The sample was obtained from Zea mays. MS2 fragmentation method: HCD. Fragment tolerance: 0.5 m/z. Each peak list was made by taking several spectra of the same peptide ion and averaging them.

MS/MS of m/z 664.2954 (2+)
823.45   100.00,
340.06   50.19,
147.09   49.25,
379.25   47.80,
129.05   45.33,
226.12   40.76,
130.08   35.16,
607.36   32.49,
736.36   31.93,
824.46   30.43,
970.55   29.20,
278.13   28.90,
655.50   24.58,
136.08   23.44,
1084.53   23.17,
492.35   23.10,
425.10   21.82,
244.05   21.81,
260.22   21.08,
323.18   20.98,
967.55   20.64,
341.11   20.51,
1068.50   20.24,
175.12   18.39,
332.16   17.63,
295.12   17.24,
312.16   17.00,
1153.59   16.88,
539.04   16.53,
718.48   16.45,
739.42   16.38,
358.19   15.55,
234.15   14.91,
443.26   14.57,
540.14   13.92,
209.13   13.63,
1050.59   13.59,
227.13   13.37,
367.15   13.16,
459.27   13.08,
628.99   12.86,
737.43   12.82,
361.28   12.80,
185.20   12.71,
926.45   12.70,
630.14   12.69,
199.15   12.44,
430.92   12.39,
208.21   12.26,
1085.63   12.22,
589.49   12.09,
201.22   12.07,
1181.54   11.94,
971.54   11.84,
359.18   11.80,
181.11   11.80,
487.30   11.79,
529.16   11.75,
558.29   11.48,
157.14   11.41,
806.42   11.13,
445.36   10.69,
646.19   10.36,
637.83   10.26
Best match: ENNFSEDITMK, 99%
Chemical formula: C55H86N14O22S
Calculated monoisotopic mass: 1326.5762 Da
Order not shown by the fragments: E1-N2
Assigned peaks:
823.45   100.00 "y7",
340.06   50.19 "b3-H2O",
147.09   49.25 "y1",
379.25   47.80 "y3",
129.05   45.33 "y1-H2O",
226.12   40.76 "b2-H2O",
130.08   35.16 "?",
607.36   32.49 "y5",
736.36   31.93 "y6",
824.46   30.43 "y7 iso1",
970.55   29.20 "y8",
278.13   28.90 "y2",
655.50   24.58 "precursor-H2O^2",
136.08   23.44 "?",
1084.53   23.17 "y9",
492.35   23.10 "y4",
425.10   21.82 "?",
244.05   21.81 "b2",
260.22   21.08 "y2-H2O",
323.18   20.98 "?",
967.55   20.64 "?",
341.11   20.51 "?",
1068.50   20.24 "?",
175.12   18.39 "?",
332.16   17.63 "?",
295.12   17.24 "?",
312.16   17.00 "?",
1153.59   16.88 "?",
539.04   16.53 "?",
718.48   16.45 "?",
739.42   16.38 "?",
358.19   15.55 "b3",
234.15   14.91 "?",
443.26   14.57 "?",
540.14   13.92 "?",
209.13   13.63 "?",
1050.59   13.59 "b9",
227.13   13.37 "?",
367.15   13.16 "?",
459.27   13.08 "?",
628.99   12.86 "?",
737.43   12.82 "y6 iso1",
361.28   12.80 "?",
185.20   12.71 "?",
926.45   12.70 "?",
630.14   12.69 "?",
199.15   12.44 "?",
430.92   12.39 "?",
208.21   12.26 "?",
1085.63   12.22 "y9 iso1",
589.49   12.09 "?",
201.22   12.07 "?",
1181.54   11.94 "b10",
971.54   11.84 "y8 iso1",
359.18   11.80 "?",
181.11   11.80 "?",
487.30   11.79 "b4-H2O",
529.16   11.75 "?",
558.29   11.48 "?",
157.14   11.41 "?",
806.42   11.13 "y7-NH3",
445.36   10.69 "?",
646.19   10.36 "?",
637.83   10.26 "?"